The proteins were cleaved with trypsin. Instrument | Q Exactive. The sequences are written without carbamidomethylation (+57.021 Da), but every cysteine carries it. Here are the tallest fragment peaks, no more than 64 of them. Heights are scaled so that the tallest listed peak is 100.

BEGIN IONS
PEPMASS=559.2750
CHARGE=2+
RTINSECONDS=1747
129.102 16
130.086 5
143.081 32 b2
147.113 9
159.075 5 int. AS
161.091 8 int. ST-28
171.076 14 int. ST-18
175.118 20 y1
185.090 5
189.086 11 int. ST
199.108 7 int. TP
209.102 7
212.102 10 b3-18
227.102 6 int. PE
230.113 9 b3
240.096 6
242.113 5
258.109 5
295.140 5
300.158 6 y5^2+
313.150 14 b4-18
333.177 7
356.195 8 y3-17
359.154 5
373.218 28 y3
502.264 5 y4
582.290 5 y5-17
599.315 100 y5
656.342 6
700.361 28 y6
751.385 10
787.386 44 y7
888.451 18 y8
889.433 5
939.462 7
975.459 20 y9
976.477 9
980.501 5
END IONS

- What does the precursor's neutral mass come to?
  By the relation M = (m/z − 1.00728) × 2, M is 1116.535 Da.

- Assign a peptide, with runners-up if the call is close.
  AASTSTPEPTR
Certainty: very high, 99%

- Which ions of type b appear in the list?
  b2 and b3.

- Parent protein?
  ENAH, actin regulator (Enah, A0A8I6GMP8), residues 721 to 731.